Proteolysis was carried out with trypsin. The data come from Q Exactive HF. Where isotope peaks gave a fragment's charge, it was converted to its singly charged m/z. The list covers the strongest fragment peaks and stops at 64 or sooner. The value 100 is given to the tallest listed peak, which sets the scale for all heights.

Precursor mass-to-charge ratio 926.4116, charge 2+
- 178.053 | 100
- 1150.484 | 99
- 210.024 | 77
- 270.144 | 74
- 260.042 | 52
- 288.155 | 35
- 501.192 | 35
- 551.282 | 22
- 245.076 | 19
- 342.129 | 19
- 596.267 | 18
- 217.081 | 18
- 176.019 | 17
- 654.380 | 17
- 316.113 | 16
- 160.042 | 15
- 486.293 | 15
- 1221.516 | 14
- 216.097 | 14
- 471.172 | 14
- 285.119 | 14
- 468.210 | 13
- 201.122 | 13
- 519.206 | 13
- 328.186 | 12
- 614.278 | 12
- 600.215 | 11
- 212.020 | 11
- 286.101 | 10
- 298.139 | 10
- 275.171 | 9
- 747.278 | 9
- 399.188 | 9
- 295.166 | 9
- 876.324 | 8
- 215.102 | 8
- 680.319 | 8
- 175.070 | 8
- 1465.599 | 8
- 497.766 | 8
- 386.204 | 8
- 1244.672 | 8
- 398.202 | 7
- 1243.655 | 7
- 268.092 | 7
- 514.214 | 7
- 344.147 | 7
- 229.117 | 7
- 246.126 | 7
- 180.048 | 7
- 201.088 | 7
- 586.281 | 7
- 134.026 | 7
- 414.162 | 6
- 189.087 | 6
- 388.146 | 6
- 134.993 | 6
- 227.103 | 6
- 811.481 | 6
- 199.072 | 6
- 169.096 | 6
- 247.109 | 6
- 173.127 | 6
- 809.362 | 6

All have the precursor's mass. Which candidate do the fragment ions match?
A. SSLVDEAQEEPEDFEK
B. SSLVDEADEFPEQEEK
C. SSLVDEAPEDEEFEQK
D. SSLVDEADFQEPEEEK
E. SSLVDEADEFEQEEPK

Candidate C.

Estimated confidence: near certain, 99%
Fragment matches: b2 (175.070), b3-H2O (270.144), y2 (275.171), b3 (288.155), int. EAP (298.139), int. DEA (316.113), int. LVD (328.186), int. PED (342.129), y3-H2O (386.204), int. PEDE (471.172), y4 (551.282), int. PEDEE (600.215), y5 (680.319), int. PEDEEF (747.278), y6 (809.362), y9 (1150.484), y10 (1221.516), y12 (1465.599)